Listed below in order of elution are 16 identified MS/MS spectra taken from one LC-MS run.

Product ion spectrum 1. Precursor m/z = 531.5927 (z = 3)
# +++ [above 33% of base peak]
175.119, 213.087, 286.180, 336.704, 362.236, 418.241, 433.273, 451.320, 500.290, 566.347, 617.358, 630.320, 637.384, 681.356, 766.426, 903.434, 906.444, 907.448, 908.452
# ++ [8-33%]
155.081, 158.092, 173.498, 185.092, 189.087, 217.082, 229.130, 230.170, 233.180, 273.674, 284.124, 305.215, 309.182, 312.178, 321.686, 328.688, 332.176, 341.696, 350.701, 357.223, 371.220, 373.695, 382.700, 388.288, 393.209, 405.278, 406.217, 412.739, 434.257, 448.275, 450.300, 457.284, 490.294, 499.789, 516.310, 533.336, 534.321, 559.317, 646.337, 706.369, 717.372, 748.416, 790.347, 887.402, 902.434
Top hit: (tmtpro)-GQSEPGEYEHR
Assignment confidence: 90%
Alternatives: nothing close
Modified residues: a TMTpro tag on the N-terminus | Source protein: Cell surface glycoprotein MUC18 (Mcam, Q9EPF2) | Protein positions: 83-93
Interpreted peaks: 175.119 y1+, 312.178 y2+, 790.347 y6+, 887.402 y7+, 362.236 b1+, 490.294 b2+, 706.369 b4+, 158.092 y1-NH3+, 559.317 b3-H2O+, 305.215 whole tag

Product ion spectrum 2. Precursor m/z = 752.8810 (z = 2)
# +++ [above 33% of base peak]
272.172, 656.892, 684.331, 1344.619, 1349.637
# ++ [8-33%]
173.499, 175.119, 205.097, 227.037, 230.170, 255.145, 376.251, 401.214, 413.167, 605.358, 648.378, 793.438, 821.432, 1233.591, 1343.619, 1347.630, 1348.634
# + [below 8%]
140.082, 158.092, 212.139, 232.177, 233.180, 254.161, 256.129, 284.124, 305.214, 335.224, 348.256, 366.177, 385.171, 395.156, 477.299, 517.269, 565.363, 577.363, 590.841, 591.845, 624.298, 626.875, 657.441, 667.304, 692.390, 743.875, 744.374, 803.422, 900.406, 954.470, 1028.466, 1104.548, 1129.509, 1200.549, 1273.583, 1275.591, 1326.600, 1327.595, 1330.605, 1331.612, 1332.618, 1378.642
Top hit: (tmtpro)-ATQSEPGEEPR
Assignment confidence: 99%
Alternatives: nothing close
Modified residues: a TMTpro tag on the N-terminus | Source protein: Protein phosphatase 1 regulatory subunit 1B (Ppp1r1b, Q6J4I0) | Protein positions: 186-196
Interpreted peaks: 175.119 y1+, 272.172 y2+, 401.214 y3+, 684.331 y6+, 900.406 y8+, 1028.466 y9+, 1129.509 y10+, 376.251 b1+, 477.299 b2+, 605.358 b3+, 692.390 b4+, 821.432 b5+, 1104.548 b8+, 1233.591 b9+, 158.092 y1-NH3+, 254.161 y2-H2O+, 255.145 y2-NH3+, 667.304 y6-NH3+, 803.422 b5-H2O+, 348.256 a1+, 577.363 a3+, 793.438 a5+, 743.875 prec-H2O++, 744.374 prec-NH3++, 284.124 EPG internal, 413.167 EPGE internal, 305.214 whole tag

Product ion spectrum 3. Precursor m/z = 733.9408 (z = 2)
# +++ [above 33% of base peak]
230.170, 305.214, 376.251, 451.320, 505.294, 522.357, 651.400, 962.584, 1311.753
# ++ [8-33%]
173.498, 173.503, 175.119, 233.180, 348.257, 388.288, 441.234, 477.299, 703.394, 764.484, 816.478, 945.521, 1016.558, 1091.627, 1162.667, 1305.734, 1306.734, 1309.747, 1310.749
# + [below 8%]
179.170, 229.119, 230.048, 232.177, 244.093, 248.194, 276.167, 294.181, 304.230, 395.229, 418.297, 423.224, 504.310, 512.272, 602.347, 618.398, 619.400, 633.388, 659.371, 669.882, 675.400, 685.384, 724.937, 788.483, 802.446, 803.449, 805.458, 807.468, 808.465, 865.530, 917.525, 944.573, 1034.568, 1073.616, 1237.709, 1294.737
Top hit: (tmtpro)-AEPTLEAK(tmtpro)
Assignment confidence: 99%
Alternatives: nothing close
Modified residues: a TMTpro tag on the N-terminus and a TMTpro tag on K8
Interpreted peaks: 451.320 y1+, 522.357 y2+, 651.400 y3+, 764.484 y4+, 865.530 y5+, 962.584 y6+, 1091.627 y7+, 376.251 b1+, 505.294 b2+, 602.347 b3+, 703.394 b4+, 816.478 b5+, 945.521 b6+, 1016.558 b7+, 633.388 y3-H2O+, 944.573 y6-H2O+, 1073.616 y7-H2O+, 685.384 b4-H2O+, 348.257 a1+, 477.299 a2+, 675.400 a4+, 788.483 a5+, 917.525 a6+, 724.937 prec-H2O++, 441.234 EPTL internal, 512.272 PTLEA internal, 305.214 whole tag

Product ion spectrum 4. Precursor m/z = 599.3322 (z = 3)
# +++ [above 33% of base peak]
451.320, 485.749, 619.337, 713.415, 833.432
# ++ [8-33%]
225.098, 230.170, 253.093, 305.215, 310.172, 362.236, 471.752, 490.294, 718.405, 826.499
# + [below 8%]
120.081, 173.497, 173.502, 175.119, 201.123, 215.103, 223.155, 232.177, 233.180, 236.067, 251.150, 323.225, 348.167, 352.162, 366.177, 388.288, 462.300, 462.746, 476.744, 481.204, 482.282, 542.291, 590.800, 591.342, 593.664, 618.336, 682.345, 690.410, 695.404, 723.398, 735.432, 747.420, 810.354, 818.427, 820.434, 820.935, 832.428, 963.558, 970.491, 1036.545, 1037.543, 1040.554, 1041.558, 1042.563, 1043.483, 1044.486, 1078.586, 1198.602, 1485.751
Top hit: (tmtpro)-GQEVDHLDFK(tmtpro)
Assignment confidence: 99%
Alternatives: nothing close
Modified residues: a TMTpro tag on the N-terminus and a TMTpro tag on K10 | Source protein: Ras-specific guanine nucleotide-releasing factor 1 (Rasgrf1, P28818) | Protein positions: 538-547
Interpreted peaks: 451.320 y1+, 713.415 y3+, 826.499 y4+, 963.558 y5+, 482.282 y5++, 1078.586 y6+, 362.236 b1+, 490.294 b2+, 619.337 b3+, 718.405 b4+, 833.432 b5+, 970.491 b6+, 485.749 b6++, 542.291 b7++, 1198.602 b8+, 695.404 y3-H2O+, 476.744 b6-H2O++, 590.800 b8-H2O++, 462.300 a2+, 591.342 a3+, 690.410 a4+, 215.103 VD internal, 223.155 HL-CO internal, 225.098 DH-CO internal, 251.150 HL internal, 253.093 DH internal, 352.162 VDH internal, 366.177 DHL internal, 481.204 EVDH internal, 120.081 immonium F, 305.215 whole tag

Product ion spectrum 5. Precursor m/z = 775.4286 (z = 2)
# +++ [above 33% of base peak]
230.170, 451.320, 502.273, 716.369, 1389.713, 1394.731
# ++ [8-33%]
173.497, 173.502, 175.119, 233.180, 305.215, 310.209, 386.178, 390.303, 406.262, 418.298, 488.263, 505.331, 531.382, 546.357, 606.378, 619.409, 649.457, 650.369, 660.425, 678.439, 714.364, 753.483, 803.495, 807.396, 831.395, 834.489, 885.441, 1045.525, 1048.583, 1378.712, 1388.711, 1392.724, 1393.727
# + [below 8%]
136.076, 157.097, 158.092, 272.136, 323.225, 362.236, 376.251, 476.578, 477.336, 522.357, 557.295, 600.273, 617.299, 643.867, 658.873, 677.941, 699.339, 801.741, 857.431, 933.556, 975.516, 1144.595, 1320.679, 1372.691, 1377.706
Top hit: (tmtpro)-TVTLDVDVNNR
Assignment confidence: 99%
Alternatives: nothing close
Modified residues: a TMTpro tag on the N-terminus | Source protein: GATOR1 complex protein DEPDC5 (Depdc5, A0A8I5YBC5) | Protein positions: 1350-1360
Interpreted peaks: 175.119 y1+, 502.273 y4+, 617.299 y5+, 716.369 y6+, 831.395 y7+, 1045.525 y9+, 1144.595 y10+, 406.262 b1+, 505.331 b2+, 606.378 b3+, 834.489 b5+, 933.556 b6+, 1048.583 b7+, 158.092 y1-NH3+, 272.136 y2-NH3+, 386.178 y3-NH3+, 600.273 y5-NH3+, 699.339 y6-NH3+, 477.336 a2+, 305.215 whole tag

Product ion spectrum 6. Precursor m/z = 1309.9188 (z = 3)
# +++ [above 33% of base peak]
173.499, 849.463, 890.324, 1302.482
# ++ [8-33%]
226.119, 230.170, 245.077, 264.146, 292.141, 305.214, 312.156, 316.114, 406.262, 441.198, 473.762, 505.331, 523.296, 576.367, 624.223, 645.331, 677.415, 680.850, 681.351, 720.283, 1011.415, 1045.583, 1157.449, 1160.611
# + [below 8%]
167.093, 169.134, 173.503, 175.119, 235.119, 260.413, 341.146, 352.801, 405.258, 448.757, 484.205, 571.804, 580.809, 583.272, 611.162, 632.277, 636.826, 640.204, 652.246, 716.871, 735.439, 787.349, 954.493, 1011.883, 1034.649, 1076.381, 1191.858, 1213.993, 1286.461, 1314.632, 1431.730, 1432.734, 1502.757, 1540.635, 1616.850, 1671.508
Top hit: (tmtpro)-TVATGDPVDEAAALPGHPQDTYDPEADHEC(cam)C(cam)ER
Assignment confidence: 90%
Alternatives: nothing close
Modified residues: a TMTpro tag on the N-terminus, carbamidomethylation on C30 and carbamidomethylation on C31 | Source protein: Potassium voltage-gated channel subfamily A member 2 (Kcna2, P63142) | Protein positions: 2-34
Interpreted peaks: 175.119 y1+, 624.223 y4+, 890.324 y6+, 1076.381 y8+, 1302.482 y10+, 406.262 b1+, 505.331 b2+, 576.367 b3+, 677.415 b4+, 849.463 b6+, 1045.583 b8+, 1160.611 b9+, 1431.730 b12+, 1502.757 b13+, 226.119 PQ internal, 235.119 HP internal, 245.077 DE internal, 292.141 PGH internal, 312.156 DPV internal, 316.114 DEA internal, 341.146 PQD internal, 441.198 PVDE internal, 583.272 PVDEAA internal, 632.277 PGHPQD internal, 720.283 PQDTYD internal, 305.214 whole tag, 1432.734 b12+ M+1

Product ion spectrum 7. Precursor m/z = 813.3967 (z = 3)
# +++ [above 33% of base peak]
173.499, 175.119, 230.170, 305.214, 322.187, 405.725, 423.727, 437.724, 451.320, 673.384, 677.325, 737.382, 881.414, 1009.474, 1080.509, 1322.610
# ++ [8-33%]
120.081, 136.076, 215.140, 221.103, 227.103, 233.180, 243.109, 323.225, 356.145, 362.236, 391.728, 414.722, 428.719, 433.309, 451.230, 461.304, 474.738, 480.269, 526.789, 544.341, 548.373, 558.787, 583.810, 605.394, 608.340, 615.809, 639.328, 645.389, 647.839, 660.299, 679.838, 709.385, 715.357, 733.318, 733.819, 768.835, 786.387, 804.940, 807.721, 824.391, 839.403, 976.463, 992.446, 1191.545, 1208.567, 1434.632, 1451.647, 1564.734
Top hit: (tmtpro)-GVM(ox)EHLENQAQGFPEEFR
Assignment confidence: 99%
Alternatives: nothing close
Modified residues: a TMTpro tag on the N-terminus and oxidation on M3
Interpreted peaks: 175.119 y1+, 322.187 y2+, 451.230 y3+, 677.325 y5+, 824.391 y6+, 881.414 y7+, 1009.474 y8+, 1080.509 y9+, 1208.567 y10+, 1322.610 y11+, 1451.647 y12+, 1564.734 y13+, 362.236 b1+, 461.304 b2+, 608.340 b3+, 737.382 b4+, 437.724 b5++, 558.787 b7++, 615.809 b8++, 679.838 b9++, 715.357 b10++, 660.299 y5-NH3+, 992.446 y8-NH3+, 1191.545 y10-NH3+, 1434.632 y12-NH3+, 544.341 b3-CH4SO+, 673.384 b4-CH4SO+, 428.719 b5-H2O++, 433.309 a2+, 709.385 a4+, 807.721 prec-NH3+++, 227.103 PE internal, 243.109 NQ internal, 356.145 PEE internal, 120.081 immonium F, 305.214 whole tag

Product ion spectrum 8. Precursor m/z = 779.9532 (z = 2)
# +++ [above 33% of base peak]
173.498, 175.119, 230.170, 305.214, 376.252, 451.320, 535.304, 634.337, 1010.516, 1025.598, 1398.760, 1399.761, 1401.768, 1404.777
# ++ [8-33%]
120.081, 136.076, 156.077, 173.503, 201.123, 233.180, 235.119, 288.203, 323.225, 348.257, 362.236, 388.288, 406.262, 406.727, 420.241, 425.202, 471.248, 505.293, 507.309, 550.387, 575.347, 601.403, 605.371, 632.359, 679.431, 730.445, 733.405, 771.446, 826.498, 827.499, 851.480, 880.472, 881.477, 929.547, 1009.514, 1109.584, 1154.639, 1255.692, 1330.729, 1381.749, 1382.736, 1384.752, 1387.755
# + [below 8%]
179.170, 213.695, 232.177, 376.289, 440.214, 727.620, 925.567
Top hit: (tmtpro)-AEEVFEVK(tmtpro)
Assignment confidence: 99%
Alternatives: nothing close
Modified residues: a TMTpro tag on the N-terminus and a TMTpro tag on K8 | Source protein: Neuralized-like protein 4 (Neurl4, D4A198) | Protein positions: 954-961
Interpreted peaks: 451.320 y1+, 550.387 y2+, 679.431 y3+, 826.498 y4+, 925.567 y5+, 376.252 b1+, 505.293 b2+, 634.337 b3+, 733.405 b4+, 880.472 b5+, 1009.514 b6+, 348.257 a1+, 771.446 prec-NH3++, 120.081 immonium F, 305.214 whole tag

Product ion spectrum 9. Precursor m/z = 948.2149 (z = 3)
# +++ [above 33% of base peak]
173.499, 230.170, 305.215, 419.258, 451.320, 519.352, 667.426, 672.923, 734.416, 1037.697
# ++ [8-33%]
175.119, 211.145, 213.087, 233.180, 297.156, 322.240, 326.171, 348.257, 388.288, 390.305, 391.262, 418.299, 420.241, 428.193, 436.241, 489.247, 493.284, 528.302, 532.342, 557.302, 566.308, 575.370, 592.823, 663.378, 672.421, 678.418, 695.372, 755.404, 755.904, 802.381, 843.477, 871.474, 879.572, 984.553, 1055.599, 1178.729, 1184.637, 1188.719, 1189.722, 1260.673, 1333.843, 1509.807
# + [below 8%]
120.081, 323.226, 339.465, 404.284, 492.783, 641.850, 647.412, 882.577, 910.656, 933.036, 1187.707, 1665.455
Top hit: (tmtpro)-NPFAHLAEPLDPAQPGK(tmtpro)K(tmtpro)
Assignment confidence: 99%
Alternatives: nothing close
Modified residues: a TMTpro tag on the N-terminus, a TMTpro tag on K17 and a TMTpro tag on K18 | Source protein: Cytoplasmic aconitate hydratase (Aco1, Q63270) | Protein positions: 3-20
Interpreted peaks: 451.320 y1+, 1037.697 y4+, 519.352 y4++, 1333.843 y7+, 667.426 y7++, 419.258 b1+, 663.378 b3+, 734.416 b4+, 871.474 b5+, 436.241 b5++, 984.553 b6+, 492.783 b6++, 1055.599 b7+, 528.302 b7++, 1184.637 b8+, 592.823 b8++, 1509.807 b11+, 755.404 b11++, 391.262 a1+, 843.477 a5+, 211.145 PL internal, 213.087 DP internal, 297.156 PAQ internal, 326.171 PLD internal, 566.308 PFAHL internal, 120.081 immonium F, 305.215 whole tag, 755.904 b11++ M+1

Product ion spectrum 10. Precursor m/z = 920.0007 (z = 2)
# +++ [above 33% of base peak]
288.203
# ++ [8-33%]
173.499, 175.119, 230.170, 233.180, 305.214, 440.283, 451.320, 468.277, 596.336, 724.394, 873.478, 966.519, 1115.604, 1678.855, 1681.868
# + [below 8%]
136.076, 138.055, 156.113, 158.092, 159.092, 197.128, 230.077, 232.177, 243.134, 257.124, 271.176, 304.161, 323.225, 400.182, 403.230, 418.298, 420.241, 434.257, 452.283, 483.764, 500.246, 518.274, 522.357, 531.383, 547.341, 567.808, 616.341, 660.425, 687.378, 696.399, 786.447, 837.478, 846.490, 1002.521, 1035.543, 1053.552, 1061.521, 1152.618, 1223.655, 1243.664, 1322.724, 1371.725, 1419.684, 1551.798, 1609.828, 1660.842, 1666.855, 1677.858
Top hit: (tmtpro)-YQQLESVAVNDIR
Assignment confidence: 99%
Alternatives: nothing close
Modified residues: a TMTpro tag on the N-terminus
Interpreted peaks: 175.119 y1+, 288.203 y2+, 403.230 y3+, 616.341 y5+, 687.378 y6+, 786.447 y7+, 873.478 y8+, 1002.521 y9+, 1115.604 y10+, 1243.664 y11+, 1371.725 y12+, 468.277 b1+, 596.336 b2+, 724.394 b3+, 837.478 b4+, 966.519 b5+, 1053.552 b6+, 1152.618 b7+, 1223.655 b8+, 1322.724 b9+, 1551.798 b11+, 158.092 y1-NH3+, 271.176 y2-NH3+, 500.246 y4-NH3+, 1035.543 b6-H2O+, 440.283 a1+, 696.399 a3+, 230.077 ND internal, 243.134 LE internal, 257.124 QQ internal, 400.182 AVND internal, 136.076 immonium Y, 305.214 whole tag

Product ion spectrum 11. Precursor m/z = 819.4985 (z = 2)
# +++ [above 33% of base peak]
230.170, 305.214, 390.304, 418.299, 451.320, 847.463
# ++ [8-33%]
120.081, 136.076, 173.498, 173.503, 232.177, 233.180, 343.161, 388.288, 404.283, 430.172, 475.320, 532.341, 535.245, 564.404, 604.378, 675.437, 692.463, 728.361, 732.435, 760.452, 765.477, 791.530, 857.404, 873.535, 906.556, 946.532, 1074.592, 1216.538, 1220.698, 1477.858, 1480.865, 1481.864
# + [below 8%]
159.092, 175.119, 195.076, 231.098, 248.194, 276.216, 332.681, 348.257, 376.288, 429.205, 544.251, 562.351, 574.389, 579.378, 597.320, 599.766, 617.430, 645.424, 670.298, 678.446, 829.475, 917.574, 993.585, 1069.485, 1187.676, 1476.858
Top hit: (tmtpro)-IWQDVQLK(tmtpro)
Assignment confidence: 99%
Alternatives: nothing close
Modified residues: a TMTpro tag on the N-terminus and a TMTpro tag on K8 | Source protein: Syndetin (Vps50, F1LSG8) | Protein positions: 387-394
Interpreted peaks: 451.320 y1+, 564.404 y2+, 692.463 y3+, 791.530 y4+, 906.556 y5+, 1220.698 y7+, 418.299 b1+, 604.378 b2+, 732.435 b3+, 847.463 b4+, 946.532 b5+, 1074.592 b6+, 1187.676 b7+, 675.437 y3-NH3+, 390.304 a1+, 343.161 QDV internal, 430.172 WQD internal, 159.092 immonium W, 305.214 whole tag

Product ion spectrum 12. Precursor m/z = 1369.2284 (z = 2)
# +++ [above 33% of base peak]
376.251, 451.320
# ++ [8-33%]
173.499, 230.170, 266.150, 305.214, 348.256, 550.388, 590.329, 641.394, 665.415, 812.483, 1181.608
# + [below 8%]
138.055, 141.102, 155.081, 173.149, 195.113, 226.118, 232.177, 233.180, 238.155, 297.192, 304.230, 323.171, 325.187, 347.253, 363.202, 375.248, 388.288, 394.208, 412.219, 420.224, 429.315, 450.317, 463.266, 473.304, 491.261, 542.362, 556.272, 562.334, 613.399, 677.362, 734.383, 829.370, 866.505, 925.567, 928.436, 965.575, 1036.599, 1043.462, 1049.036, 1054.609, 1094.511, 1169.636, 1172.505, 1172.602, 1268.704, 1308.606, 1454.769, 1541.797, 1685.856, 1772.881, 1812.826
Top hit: (tmtpro)-APPAPGAVSGSSGEVDELFDVK(tmtpro)
Assignment confidence: 99%
Alternatives: nothing close
Modified residues: a TMTpro tag on the N-terminus and a TMTpro tag on K22
Interpreted peaks: 451.320 y1+, 550.388 y2+, 665.415 y3+, 812.483 y4+, 925.567 y5+, 1054.609 y6+, 1169.636 y7+, 1268.704 y8+, 1454.769 y10+, 1541.797 y11+, 1685.856 y13+, 1772.881 y14+, 1049.036 y18++, 1181.608 y21++, 376.251 b1+, 473.304 b2+, 641.394 b4+, 866.505 b7+, 965.575 b8+, 1036.599 y6-H2O+, 1172.602 y21-H2O++, 348.256 a1+, 542.362 a3+, 613.399 a4+, 155.081 PG internal, 195.113 PP internal, 226.118 APG internal, 266.150 PPA internal, 323.171 PAPG internal, 325.187 PGAV internal, 363.202 PPAP internal, 394.208 PAPGA internal, 412.219 PGAVS internal, 420.224 PPAPG internal, 491.261 PPAPGA internal, 305.214 whole tag

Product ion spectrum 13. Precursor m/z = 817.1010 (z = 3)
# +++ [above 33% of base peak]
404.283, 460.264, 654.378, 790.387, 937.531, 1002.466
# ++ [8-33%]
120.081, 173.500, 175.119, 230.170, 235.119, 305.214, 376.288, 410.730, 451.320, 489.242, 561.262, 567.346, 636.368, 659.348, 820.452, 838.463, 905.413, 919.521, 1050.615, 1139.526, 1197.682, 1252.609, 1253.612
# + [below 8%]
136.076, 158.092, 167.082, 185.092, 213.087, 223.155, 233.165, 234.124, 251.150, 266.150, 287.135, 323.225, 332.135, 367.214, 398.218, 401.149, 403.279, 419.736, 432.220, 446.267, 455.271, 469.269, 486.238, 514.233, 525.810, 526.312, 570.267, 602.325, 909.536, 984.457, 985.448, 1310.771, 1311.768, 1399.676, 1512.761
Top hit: (tmtpro)-VYSPSVLFLHPDMGIGGAER
Assignment confidence: 99%
Alternatives: nothing close
Modified residues: a TMTpro tag on the N-terminus | Source protein: Alpha-1,3/1,6-mannosyltransferase ALG2 (Alg2, A6KJG8) | Protein positions: 12-31
Interpreted peaks: 175.119 y1+, 432.220 y4+, 489.242 y5+, 602.325 y6+, 659.348 y7+, 790.387 y8+, 905.413 y9+, 1002.466 y10+, 1139.526 y11+, 570.267 y11++, 1252.609 y12+, 1399.676 y13+, 1512.761 y14+, 404.283 b1+, 567.346 b2+, 654.378 b3+, 838.463 b5+, 937.531 b6+, 1050.615 b7+, 1197.682 b8+, 1310.771 b9+, 158.092 y1-NH3+, 287.135 y2-NH3+, 984.457 y10-H2O+, 985.448 y10-NH3+, 561.262 y11-H2O++, 636.368 b3-H2O+, 820.452 b5-H2O+, 919.521 b6-H2O+, 376.288 a1+, 909.536 a6+, 167.082 SP-H2O internal, 185.092 SP internal, 213.087 PD internal, 223.155 LH-CO internal, 235.119 HP internal, 251.150 LH internal, 398.218 FLH internal, 401.149 PDMG internal, 514.233 PDMGI internal, 120.081 immonium F, 136.076 immonium Y, 305.214 whole tag, 1253.612 y12+ M+1, 1311.768 b9+ M+1

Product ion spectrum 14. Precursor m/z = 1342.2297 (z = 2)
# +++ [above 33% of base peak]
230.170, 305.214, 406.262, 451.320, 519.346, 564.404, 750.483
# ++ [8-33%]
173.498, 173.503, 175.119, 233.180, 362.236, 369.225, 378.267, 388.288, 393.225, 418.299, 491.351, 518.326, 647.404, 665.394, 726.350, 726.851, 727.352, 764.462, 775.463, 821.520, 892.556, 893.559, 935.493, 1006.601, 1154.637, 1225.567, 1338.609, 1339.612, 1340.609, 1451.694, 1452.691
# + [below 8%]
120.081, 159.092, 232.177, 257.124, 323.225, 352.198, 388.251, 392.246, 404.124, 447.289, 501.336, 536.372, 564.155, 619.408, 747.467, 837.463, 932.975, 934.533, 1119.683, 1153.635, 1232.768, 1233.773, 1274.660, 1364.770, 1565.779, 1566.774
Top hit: (tmtpro)-TIQQC(cam)C(cam)ENILLNAAWLK(tmtpro)
Assignment confidence: 99%
Alternatives: nothing close
Modified residues: a TMTpro tag on the N-terminus, carbamidomethylation on C5, carbamidomethylation on C6 and a TMTpro tag on K17 | Source protein: Aminopeptidase (Npepps, F1M9V7) | Protein positions: 884-900
Interpreted peaks: 451.320 y1+, 564.404 y2+, 750.483 y3+, 821.520 y4+, 892.556 y5+, 1006.601 y6+, 1119.683 y7+, 1232.768 y8+, 406.262 b1+, 519.346 b2+, 647.404 b3+, 775.463 b4+, 935.493 b5+, 1338.609 b8+, 1451.694 b9+, 501.336 b2-H2O+, 378.267 a1+, 491.351 a2+, 619.408 a3+, 747.467 a4+, 257.124 QQ internal, 404.124 C(cam)EN internal, 564.155 C(cam)C(cam)EN internal, 159.092 immonium W, 305.214 whole tag, 1233.773 y8+ M+1, 1339.612 b8+ M+1, 1340.609 b8+ M+2, 1452.691 b9+ M+1

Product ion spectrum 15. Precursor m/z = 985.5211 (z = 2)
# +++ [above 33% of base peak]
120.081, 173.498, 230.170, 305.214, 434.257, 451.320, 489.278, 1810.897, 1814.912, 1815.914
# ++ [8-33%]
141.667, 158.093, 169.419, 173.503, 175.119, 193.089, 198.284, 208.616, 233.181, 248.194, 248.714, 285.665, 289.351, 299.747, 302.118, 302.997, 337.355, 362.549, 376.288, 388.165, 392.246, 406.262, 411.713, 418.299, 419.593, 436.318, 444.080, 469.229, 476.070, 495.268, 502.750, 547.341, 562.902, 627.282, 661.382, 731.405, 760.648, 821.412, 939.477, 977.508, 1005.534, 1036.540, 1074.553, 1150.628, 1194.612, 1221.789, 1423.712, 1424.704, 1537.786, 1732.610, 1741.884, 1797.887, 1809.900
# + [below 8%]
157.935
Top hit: (tmtpro)-EINC(cam)LASFLENLSR
Assignment confidence: 99%
Alternatives: nothing close
Modified residues: a TMTpro tag on the N-terminus and carbamidomethylation on C4
Interpreted peaks: 175.119 y1+, 489.278 y4+, 731.405 y6+, 1036.540 y9+, 1423.712 y12+, 434.257 b1+, 547.341 b2+, 661.382 b3+, 821.412 b4+, 1005.534 b6+, 158.093 y1-NH3+, 1074.553 b7-H2O+, 406.262 a1+, 388.165 INC(cam) internal, 120.081 immonium F, 305.214 whole tag, 1424.704 y12+ M+1

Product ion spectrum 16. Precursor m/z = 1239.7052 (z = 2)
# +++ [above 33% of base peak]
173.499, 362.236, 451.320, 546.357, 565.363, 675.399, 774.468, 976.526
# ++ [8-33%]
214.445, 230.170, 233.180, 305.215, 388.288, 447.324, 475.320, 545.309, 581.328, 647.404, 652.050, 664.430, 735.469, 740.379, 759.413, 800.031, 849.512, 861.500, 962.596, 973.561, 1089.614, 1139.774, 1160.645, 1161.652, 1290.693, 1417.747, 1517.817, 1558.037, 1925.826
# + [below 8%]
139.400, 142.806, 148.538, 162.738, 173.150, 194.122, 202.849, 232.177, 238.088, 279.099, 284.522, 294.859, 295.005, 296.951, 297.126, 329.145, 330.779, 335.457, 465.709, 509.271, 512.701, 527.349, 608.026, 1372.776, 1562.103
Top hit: (tmtpro)-GLAEVSDIAEQVLNAVNK(tmtpro)
Assignment confidence: 99%
Alternatives: nothing close
Modified residues: a TMTpro tag on the N-terminus and a TMTpro tag on K18 | Source protein: Retinoid-inducible serine carboxypeptidase (Scpep1, Q920A6) | Protein positions: 226-243
Interpreted peaks: 451.320 y1+, 565.363 y2+, 664.430 y3+, 735.469 y4+, 849.512 y5+, 962.596 y6+, 362.236 b1+, 475.320 b2+, 546.357 b3+, 675.399 b4+, 774.468 b5+, 861.500 b6+, 976.526 b7+, 1089.614 b8+, 1160.645 b9+, 1417.747 b11+, 647.404 y3-NH3+, 1372.776 y10-NH3+, 447.324 a2+, 329.145 AEQ internal, 305.215 whole tag, 1161.652 b9+ M+1

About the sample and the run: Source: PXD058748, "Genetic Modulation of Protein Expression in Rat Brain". The sample was sourced from Rattus norvegicus. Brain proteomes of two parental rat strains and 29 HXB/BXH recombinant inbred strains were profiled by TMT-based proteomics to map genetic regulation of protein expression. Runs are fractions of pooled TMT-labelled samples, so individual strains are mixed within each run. Sample conditions: material: whole brain. The enzyme used for digestion was trypsin. For these measurements the instrument was Orbitrap Fusion and fragmentation was done by HCD.